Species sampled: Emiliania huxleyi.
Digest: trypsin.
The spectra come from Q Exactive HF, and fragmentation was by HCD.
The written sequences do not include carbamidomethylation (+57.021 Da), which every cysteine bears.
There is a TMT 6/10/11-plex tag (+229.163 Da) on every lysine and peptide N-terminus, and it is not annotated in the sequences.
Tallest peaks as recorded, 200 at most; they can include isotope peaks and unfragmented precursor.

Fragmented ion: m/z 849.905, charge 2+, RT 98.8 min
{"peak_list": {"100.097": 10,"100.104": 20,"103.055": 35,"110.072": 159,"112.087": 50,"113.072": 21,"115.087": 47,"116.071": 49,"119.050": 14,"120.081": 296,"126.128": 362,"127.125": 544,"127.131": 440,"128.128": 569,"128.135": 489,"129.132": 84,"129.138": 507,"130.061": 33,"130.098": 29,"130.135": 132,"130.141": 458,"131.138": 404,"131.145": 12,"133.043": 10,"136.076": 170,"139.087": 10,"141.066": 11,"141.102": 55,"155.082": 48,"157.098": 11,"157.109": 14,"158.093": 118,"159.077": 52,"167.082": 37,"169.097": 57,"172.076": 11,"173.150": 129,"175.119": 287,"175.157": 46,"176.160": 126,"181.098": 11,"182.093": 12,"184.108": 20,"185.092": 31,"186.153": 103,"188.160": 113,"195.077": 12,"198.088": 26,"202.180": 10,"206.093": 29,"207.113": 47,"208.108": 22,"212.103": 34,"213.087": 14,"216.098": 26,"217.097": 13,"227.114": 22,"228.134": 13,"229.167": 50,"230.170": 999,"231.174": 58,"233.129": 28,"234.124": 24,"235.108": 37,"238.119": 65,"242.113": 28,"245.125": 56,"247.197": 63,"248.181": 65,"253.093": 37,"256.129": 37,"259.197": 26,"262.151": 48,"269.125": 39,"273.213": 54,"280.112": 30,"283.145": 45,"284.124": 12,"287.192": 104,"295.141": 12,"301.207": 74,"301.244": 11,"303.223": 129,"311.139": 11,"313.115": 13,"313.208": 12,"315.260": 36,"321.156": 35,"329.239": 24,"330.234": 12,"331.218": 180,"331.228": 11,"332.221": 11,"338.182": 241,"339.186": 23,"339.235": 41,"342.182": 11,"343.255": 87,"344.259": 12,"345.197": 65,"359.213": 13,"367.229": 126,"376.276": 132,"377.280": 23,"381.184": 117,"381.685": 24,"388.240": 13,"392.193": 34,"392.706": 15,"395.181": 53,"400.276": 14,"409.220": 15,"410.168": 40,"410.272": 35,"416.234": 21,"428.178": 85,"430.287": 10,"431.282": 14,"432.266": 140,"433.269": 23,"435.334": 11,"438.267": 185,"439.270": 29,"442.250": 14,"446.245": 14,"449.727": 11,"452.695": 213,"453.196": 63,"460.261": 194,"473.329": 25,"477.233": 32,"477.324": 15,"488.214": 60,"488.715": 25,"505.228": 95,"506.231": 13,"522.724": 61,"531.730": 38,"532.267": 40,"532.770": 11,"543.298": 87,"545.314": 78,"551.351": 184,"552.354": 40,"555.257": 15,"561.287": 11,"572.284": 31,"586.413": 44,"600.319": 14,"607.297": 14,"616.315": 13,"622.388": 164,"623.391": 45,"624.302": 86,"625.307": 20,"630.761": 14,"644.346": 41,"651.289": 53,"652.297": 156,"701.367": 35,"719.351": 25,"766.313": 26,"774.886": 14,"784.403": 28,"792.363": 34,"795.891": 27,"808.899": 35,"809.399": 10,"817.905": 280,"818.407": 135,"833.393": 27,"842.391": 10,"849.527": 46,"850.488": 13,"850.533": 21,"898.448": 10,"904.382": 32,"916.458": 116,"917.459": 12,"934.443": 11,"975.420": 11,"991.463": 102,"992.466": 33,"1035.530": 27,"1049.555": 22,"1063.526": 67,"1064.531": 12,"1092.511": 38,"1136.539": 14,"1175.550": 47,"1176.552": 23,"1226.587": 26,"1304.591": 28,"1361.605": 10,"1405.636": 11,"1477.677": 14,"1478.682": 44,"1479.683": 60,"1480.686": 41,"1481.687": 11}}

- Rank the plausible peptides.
  TEM(+15.99)TGTNFYFSR (high)

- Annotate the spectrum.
  230.170 [intact tag] | 128.128 [tag reporter] | 127.125 [tag reporter] | 129.138 [tag reporter] | 128.135 [tag reporter] | 130.141 [tag reporter] | 127.131 [tag reporter] | 131.138 [tag reporter] | 126.128 [tag reporter] | 120.081 [F immonium] | 175.119 [y1] | 817.905 [precursor-CH4SO++] | 460.261 [b2] | 331.218 [b1] | 136.076 [Y immonium] | 432.266 [a2] | 818.407 [precursor-CH4SO++ isotope] | 130.135 [tag reporter] | 303.223 [a1] | 158.093 [y1-NH3] | 916.458 [b7-CH4SO] | 991.463 [y8] | 543.298 [b3-CH4SO] | 129.132 [tag reporter] | 1063.526 [b8-CH4SO] | 231.174 [intact tag isotope] | 245.125 [y2-NH3] | 112.087 [R-NH3 immonium] | 262.151 [y2] | 1175.550 [y10-CH4SO] | 644.346 [b4-CH4SO] | 1092.511 [y9] | 701.367 [b5-CH4SO] | 392.193 [y3-NH3] | 992.466 [y8 isotope] | 572.284 [y4] | 1304.591 [y11-CH4SO] | 833.393 [y6] | 1226.587 [b9-CH4SO] | 719.351 [y5] | 433.269 [a2 isotope] | 1176.552 [y10-CH4SO isotope] | 555.257 [y4-NH3] | 409.220 [y3] | 442.250 [b2-H2O] | 607.297 [b3] | 157.109 [y1-H2O] | 131.145 [tag reporter] | 917.459 [b7-CH4SO isotope] | 1064.531 [b8-CH4SO isotope] | 934.443 [y7] | 332.221 [b1 isotope]